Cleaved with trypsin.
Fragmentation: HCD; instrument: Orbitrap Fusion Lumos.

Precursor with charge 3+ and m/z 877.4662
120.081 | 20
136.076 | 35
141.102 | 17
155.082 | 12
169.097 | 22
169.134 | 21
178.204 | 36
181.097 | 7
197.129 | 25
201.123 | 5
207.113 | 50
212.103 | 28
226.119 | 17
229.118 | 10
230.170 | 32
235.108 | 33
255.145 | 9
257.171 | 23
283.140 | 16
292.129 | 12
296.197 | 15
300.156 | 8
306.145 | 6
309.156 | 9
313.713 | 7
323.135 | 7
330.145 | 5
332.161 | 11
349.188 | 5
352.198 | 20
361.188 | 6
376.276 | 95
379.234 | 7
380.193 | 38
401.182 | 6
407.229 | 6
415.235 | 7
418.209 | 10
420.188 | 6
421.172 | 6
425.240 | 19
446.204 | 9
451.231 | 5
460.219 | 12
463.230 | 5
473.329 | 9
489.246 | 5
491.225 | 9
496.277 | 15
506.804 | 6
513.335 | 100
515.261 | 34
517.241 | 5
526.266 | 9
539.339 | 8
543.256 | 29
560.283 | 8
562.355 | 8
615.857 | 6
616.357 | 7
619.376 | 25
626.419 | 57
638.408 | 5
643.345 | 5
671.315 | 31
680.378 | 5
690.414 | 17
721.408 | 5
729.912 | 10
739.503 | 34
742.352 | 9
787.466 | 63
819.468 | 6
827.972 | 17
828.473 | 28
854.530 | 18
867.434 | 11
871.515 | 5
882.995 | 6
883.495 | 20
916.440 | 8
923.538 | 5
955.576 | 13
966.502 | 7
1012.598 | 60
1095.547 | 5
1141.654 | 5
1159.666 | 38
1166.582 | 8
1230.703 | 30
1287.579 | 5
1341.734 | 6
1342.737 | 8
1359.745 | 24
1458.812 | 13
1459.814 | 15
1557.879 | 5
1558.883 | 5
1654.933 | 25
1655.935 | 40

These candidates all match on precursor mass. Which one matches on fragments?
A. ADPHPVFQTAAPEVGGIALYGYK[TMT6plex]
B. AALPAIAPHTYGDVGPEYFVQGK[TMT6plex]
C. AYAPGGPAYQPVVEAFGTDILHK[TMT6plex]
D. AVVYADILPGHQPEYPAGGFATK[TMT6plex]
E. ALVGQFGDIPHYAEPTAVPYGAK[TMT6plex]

C, i.e. AYAPGGPAYQPVVEAFGTDILHK[TMT6plex]. Matches (b and y ions) = 4 for A, 1 for B, 24 for C, 1 for D and 2 for E.

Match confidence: 99%
Ion assignments: immonium F = 120.081, immonium Y = 136.076, int(AP-CO) = 141.102, int(PG) = 155.082, int(AP) = 169.097, int(PV-CO) = 169.134, int(PV) = 197.129, int(VE-CO) = 201.123, a2 = 207.113, int(PGG) = 212.103, int(QP) = 226.119, int(VE) = 229.118, cleaved tag = 230.170, b2 = 235.108, y2 2+ = 257.171, int(APGG) = 283.140, int(YQ) = 292.129, int(PVV) = 296.197, int(VEA) = 300.156, b3 = 306.145, int(PGGP) = 309.156, y3 2+ = 313.713, int(YAP) = 332.161, y1 = 376.276, int(PGGPA) = 380.193, int(FGTD) = 421.172, int(PVVE) = 425.240, b5 = 460.219, a6 = 489.246, int(PVVEA) = 496.277, y7 2+ = 506.804, y2 = 513.335, b6 = 517.241, int(PGGPAY) = 543.256, y9 2+ = 615.857, y9 2+ iso1 = 616.357, y3 = 626.419, int(PVVEAF) = 643.345, y10 2+ = 680.378, y11 2+ = 729.912, y4 = 739.503, y13 2+ = 827.972, y13 2+ iso1 = 828.473, y5 = 854.530, y14-H2O 2+ = 882.995, y14-NH3 2+ = 883.495, y6 = 955.576, y7 = 1012.598, y8-H2O = 1141.654, y8 = 1159.666, y9 = 1230.703, y10-H2O = 1341.734, y10-H2O iso1 = 1342.737, y10 = 1359.745, y11 = 1458.812, y11 iso1 = 1459.814, y12 = 1557.879, y12 iso1 = 1558.883, y13 = 1654.933, y13 iso1 = 1655.935